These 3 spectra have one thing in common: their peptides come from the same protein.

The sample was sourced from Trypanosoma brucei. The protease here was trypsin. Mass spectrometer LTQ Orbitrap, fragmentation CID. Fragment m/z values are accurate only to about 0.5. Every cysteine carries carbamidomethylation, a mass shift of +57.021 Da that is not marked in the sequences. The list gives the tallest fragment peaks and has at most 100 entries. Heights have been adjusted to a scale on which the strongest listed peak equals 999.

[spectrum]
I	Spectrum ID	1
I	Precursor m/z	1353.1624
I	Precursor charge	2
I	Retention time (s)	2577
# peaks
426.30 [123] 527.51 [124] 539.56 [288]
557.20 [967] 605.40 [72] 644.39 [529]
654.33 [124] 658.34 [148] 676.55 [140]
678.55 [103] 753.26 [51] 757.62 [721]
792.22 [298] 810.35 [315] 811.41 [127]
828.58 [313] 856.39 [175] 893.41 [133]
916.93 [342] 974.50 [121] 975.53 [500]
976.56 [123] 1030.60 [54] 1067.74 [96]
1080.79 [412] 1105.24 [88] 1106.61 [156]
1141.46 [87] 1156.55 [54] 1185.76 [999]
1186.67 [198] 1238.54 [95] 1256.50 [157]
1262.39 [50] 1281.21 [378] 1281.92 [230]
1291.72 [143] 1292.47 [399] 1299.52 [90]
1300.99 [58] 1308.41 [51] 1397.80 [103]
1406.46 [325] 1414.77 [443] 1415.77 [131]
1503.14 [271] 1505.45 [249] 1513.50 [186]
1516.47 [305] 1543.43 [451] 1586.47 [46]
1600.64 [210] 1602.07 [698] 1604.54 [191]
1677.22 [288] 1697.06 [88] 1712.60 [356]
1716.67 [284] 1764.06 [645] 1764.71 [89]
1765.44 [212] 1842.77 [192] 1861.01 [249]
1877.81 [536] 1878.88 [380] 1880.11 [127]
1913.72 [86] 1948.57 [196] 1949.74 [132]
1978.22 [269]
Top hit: GSPSDLNGVDYSVDNPLFALSPLDGR
Certainty: near certain
Peak labels: b5-H2O (426.30), b6 or y5 (557.20), y6 (644.39), b7-NH3 (654.33), y7 or y14++ (757.62), b9-NH3 (810.35), b9-NH3 iso1 (811.41), y8 (828.58), y9 (975.53), y9 iso1 (976.56), y11 (1185.76), y11 iso1 (1186.67), y24++ (1281.21), b13 (1291.72), y12 (1299.52), y13-NH3 (1397.80), b14 (1406.46), y13 (1414.77), y13 iso1 (1415.77), b16-NH3 or y15 (1600.64), y16 (1764.06), y17-H2O or b18-NH3 (1861.01), b18 (1877.81), y18 (1978.22)

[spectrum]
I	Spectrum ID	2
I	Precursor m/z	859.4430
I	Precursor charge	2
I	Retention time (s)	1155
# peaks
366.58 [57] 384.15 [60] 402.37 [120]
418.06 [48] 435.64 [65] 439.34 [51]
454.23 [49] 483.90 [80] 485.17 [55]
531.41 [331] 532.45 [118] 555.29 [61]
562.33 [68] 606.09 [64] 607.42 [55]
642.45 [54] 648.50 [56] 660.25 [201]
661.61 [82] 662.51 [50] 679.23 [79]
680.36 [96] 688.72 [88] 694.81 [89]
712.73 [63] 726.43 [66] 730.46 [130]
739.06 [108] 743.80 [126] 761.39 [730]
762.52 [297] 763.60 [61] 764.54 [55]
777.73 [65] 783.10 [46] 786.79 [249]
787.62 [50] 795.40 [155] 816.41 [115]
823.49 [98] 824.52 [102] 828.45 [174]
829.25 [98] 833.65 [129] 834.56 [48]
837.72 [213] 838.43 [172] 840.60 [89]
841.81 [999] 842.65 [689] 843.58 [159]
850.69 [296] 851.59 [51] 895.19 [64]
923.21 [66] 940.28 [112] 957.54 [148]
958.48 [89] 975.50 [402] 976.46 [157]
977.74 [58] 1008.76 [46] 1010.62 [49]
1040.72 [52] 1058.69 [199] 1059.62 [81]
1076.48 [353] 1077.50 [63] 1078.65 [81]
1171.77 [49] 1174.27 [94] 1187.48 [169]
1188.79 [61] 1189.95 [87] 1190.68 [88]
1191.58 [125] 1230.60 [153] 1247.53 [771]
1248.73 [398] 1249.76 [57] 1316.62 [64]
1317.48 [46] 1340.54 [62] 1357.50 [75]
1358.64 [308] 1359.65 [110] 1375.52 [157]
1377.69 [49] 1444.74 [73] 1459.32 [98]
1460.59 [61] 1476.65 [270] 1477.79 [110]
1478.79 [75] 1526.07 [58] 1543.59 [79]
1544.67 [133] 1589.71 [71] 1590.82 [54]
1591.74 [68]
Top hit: KLTQGNTDVTEEQVR
Certainty: near certain
Peak labels: y3-H2O (384.15), y3 (402.37), b4-NH3 (454.23), y4 (531.41), y4 iso1 (532.45), y5 (660.25), b7-NH3 (726.43), y13++ (739.06), y6 (761.39), y6 iso1 (762.52), y14++ (795.40), prec-H2O++ (850.69), b9 (957.54), b9 iso1 (958.48), y8 (975.50), y8 iso1 (976.46), b10 (1058.69), b10 iso1 (1059.62), y9 (1076.48), y9 iso1 (1077.50), b11 (1187.48), y10 (1190.68), y11-NH3 (1230.60), y11 (1247.53), y11 iso1 (1248.73), b12 (1316.62), b12 iso1 (1317.48), y12-H2O (1357.50), y12-NH3 (1358.64), y12-NH3 iso1 (1359.65), y12 (1375.52), b13 (1444.74), y13 (1476.65), y13 iso1 (1477.79), b14 (1543.59), y14 (1589.71), y14 iso1 (1590.82)

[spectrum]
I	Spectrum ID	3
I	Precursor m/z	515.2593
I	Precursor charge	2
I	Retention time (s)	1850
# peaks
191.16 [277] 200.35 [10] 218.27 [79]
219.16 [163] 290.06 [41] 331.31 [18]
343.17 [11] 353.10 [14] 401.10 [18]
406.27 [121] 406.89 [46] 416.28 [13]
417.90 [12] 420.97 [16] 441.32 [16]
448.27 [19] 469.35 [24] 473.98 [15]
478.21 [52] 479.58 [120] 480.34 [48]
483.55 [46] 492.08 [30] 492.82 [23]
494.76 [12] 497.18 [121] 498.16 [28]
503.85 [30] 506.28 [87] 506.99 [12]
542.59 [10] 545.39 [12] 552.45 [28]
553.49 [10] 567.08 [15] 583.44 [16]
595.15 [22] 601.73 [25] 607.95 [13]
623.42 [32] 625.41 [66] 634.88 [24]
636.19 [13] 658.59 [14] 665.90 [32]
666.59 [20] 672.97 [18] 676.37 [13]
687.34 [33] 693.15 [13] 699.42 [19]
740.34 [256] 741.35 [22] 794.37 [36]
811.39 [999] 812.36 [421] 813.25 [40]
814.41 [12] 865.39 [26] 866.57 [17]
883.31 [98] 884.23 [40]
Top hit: AFADM[Oxidation]FLAK
Certainty: near certain
Peak labels: a2 (191.16), y2 (218.27), b2 (219.16), b3 (290.06), y7++ (406.27), y4 (478.21), y8++ (479.58), prec-H2O++ (506.28), y5 (625.41), y6 (740.34), y6 iso1 (741.35), y7 (811.39), b8-H2O (865.39), b8-H2O iso1 (866.57), b8 (883.31), b8 iso1 (884.23)

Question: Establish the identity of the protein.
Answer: Adenylosuccinate lyase (Tb09.160.5560, Q38EJ2).

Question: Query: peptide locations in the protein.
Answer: GSPSDLNGVDYSVDNPLFALSPLDGR (4-29), AFADMFLAK (242-250), KLTQGNTDVTEEQVR (422-436).

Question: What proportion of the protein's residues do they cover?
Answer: Together they cover 50 out of 471 residues (11%).